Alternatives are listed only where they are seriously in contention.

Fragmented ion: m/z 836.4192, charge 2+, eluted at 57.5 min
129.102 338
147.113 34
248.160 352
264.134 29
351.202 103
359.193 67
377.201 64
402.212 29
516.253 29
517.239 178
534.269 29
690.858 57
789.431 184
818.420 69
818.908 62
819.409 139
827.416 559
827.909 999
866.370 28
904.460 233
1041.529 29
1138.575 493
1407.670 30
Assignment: QYKNPHN(+0.98)GEIIETK
Estimated probability: 0.98
Mods: deamidation on N7; Chemical formula: C73H114N20O25; Explained intensity: 91%; Bond coverage: 8 of 13; From protein: Transcriptional regulator MvaT, P16 subunit (PP_3693, Q88GM8); Protein positions: 83-96; Order taken from the database: Q1-Y2, K3-N4, G8-I11
What each peak is: 129.102 (y1-H2O), 147.113 (y1), 248.160 (y2), 264.134 (a2), 359.193 (y3-H2O), 377.201 (y3), 402.212 (b3-H2O), 516.253 (b4-H2O), 517.239 (b4-NH3), 534.269 (b4), 690.858 (y12(2+)), 789.431 (y7), 827.416 (prec-H2O(2+)), 827.909 (prec-NH3(2+)), 866.370 (b7-NH3), 904.460 (y8), 1041.529 (y9), 1138.575 (y10), 1407.670 (b12-NH3)

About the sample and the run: Material from Pseudomonas putida KT2440 was analysed. The sample: strain: PaW85 (KT2440 isogenic); material: whole cells; genotype: truA deletion; medium: M9 glucose + casamino acids; time: mid-log phase. Cleavage enzyme: trypsin. These spectra were measured on LTQ Orbitrap XL.